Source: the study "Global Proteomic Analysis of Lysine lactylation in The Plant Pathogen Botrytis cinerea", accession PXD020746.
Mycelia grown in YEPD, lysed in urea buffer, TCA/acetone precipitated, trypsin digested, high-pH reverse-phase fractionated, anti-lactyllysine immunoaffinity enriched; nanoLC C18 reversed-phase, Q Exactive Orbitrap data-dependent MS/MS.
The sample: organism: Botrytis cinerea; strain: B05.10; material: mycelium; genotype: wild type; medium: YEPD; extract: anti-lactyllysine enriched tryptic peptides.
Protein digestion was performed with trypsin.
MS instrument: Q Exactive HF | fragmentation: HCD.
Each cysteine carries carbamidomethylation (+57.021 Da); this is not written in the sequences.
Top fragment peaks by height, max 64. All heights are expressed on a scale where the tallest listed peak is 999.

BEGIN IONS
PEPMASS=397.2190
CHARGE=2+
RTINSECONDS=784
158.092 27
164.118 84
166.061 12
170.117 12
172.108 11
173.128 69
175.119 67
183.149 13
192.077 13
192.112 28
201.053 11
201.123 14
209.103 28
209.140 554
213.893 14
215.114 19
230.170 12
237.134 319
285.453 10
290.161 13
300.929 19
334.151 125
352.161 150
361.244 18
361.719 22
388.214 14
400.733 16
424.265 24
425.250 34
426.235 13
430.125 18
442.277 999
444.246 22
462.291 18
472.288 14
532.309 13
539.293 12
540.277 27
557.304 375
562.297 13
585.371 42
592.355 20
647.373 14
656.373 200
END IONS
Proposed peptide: HVDPLGR
Match probability: 0.99
PTMs: none
Calculated mass: 792.4242 Da
Error: -1.0 ppm
Explained intensity: 83%
Backbone bonds with an ion: 5 of 6
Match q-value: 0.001
Residues whose order the peaks leave open: P4-L5
Ion assignments: 175.119 y1, 442.277 y4, 557.304 y5, 656.373 y6, 237.134 b2, 352.161 b3, 562.297 b5, 158.092 y1-NH3, 215.114 y2-NH3, 424.265 y4-H2O, 425.250 y4-NH3, 539.293 y5-H2O, 540.277 y5-NH3, 334.151 b3-H2O, 209.140 a2, 388.214 p-H2O^2+